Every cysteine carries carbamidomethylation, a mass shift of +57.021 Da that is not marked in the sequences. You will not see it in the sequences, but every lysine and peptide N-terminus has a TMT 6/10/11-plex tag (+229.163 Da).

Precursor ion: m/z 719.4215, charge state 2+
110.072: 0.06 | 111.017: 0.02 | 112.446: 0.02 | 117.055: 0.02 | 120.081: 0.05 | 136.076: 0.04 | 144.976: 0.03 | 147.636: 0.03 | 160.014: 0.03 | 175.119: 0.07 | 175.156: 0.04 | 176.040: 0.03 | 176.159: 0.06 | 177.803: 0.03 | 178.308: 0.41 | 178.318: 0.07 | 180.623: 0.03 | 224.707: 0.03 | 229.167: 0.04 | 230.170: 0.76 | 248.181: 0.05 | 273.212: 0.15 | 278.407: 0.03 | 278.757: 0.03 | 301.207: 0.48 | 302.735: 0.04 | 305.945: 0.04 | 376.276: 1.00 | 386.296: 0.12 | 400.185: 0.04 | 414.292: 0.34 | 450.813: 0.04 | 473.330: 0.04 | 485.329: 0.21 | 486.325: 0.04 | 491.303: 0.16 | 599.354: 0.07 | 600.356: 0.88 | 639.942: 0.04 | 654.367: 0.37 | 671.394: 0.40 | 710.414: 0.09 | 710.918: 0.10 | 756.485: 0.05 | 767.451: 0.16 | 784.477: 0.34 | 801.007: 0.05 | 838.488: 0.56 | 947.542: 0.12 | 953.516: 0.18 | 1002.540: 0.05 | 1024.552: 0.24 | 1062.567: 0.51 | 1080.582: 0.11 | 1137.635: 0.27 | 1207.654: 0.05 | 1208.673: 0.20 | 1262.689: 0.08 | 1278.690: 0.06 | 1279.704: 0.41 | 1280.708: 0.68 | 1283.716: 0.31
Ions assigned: 376.276 = y1, 491.303 = y2, 654.367 = y3, 767.451 = y4, 838.488 = y5, 953.516 = y6, 1024.552 = y7, 1137.635 = y8, 301.207 = b1, 414.292 = b2, 485.329 = b3, 600.356 = b4, 671.394 = b5, 784.477 = b6, 947.542 = b7, 1062.567 = b8, 273.212 = a1, 386.296 = a2, 756.485 = a6, 710.414 = p-H2O(2+), 136.076 = immonium Y, 230.170 = whole tag, 710.918 = p-H2O(2+)+i
Call: ALADALYDK
Assignment confidence: 99%
Modified residues: only the fixed ones
Elemental formula: C60[13C]8H110N12[15N]2O19
Calculated monoisotopic mass: 1436.8281 Da
Precursor mass error: +0.3 ppm
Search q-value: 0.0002
Observed mass: 1436.828 Da

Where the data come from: Organism: Arabidopsis thaliana. Sample conditions: strain: Col-4; material: seedlings; genotype: wild type; medium: half-strength Murashige and Skoog, 1% sucrose, agar; fraction: 5. Digestion: trypsin. Spectra from Orbitrap Fusion Lumos, fragmentation method HCD.